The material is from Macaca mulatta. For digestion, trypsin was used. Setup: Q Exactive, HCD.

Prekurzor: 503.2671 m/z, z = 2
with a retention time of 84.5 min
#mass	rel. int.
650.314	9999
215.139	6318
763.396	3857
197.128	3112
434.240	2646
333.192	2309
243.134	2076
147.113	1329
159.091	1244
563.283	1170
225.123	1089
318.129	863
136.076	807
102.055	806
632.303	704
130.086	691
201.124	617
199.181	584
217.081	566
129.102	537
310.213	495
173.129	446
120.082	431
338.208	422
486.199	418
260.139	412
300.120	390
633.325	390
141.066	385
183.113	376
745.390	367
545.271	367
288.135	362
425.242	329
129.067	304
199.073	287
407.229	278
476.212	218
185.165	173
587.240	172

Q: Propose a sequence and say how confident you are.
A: ELISETWK - confident, 99%

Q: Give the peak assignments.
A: {"a1": 102.055, "y1-H2O": 129.102, "y1-NH3": 130.086, "y1": 147.113, "immonium W": 159.091, "IS-CO internal": 173.129, "IS-H2O internal": 183.113, "SE-H2O internal": 199.073, "IS internal": 201.124, "a2": 215.139, "SE internal": 217.081, "b2-H2O": 225.123, "b2": 243.134, "TW-CO internal": 260.139, "TW internal": 288.135, "SET-H2O internal": 300.120, "SET internal": 318.129, "y2": 333.192, "b3-H2O": 338.208, "b4-H2O": 425.242, "y3": 434.240, "y4-H2O": 545.271, "y4": 563.283, "y5-H2O": 632.303, "y5": 650.314, "y6-H2O": 745.390, "y6": 763.396}

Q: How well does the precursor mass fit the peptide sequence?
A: The calculated value is m/z 503.2662, and the resulting error is +1.8 ppm.

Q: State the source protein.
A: Hemopexin (EGK_06541, G7NE15), residues 84 to 91 (shared; other genes: 1).

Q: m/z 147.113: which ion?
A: Ion y1 is the peak at m/z 147.113: the last residue (K), charge 1+.

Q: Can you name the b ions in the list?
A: b2.